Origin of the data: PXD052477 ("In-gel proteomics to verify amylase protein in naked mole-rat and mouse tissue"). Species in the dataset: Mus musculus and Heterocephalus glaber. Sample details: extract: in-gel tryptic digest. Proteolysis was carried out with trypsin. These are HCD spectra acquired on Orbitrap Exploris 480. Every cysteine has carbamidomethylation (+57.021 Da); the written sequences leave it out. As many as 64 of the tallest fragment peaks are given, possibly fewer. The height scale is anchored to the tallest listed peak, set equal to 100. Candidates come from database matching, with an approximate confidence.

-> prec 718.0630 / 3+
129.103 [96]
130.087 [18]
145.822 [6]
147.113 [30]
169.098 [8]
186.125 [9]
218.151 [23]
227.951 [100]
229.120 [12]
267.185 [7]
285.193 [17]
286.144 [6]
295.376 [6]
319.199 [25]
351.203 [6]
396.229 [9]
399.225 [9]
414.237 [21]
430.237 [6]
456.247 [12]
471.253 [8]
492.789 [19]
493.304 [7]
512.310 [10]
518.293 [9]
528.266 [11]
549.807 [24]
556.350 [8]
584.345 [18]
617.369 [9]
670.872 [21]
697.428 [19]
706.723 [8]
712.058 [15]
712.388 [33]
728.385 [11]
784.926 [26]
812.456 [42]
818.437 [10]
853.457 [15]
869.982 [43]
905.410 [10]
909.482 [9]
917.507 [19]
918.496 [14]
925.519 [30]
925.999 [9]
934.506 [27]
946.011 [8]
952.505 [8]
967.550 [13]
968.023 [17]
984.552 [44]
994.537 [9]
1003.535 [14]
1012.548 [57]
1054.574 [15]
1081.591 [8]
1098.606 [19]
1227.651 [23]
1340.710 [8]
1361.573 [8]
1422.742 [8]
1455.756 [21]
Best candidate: KGVEGLIDIENPNRVAQTAK (prob. 99%)
Mods: none; Elemental formula: C92H158N28O31; Error: +1.1 ppm; Share of listed intensity explained: 74%; Neutral mass: 2151.167 Da; Residues the ladder does not order: P12-R14, A16-Q17
Explained peaks: y1-H2O 129.103, y19 2+ 1012.548, y9 984.552, y16 2+ 869.982, b8 812.456, prec-NH3 3+ 712.388, y1 147.113, y17 2+ 934.506, y14 2+ 784.926, y3 319.199, y10 2+ 549.807, y2 218.151, y11 1227.651, y12 2+ 670.872, b4 414.237, y13 1455.756, y9 2+ 492.789, y10 1098.606, b7 697.428, b17 2+ 917.507, b6 584.345, y1-NH3 130.087, b3 285.193, b18 2+ 968.023, prec-H2O 3+ 712.058, b10 1054.574, b19 2+ 1003.535, internal-VE 229.120, y13 2+ 728.385, b4-H2O 396.229, y6 617.369, y17-NH3 2+ 925.999, b19-H2O 2+ 994.537, y5 518.293, b2 186.125, internal-VEGL 399.225, b5 471.253, y10-NH3 1081.591, b2-NH3 169.098, a6 556.350, b3-H2O 267.185, y4-NH3 430.237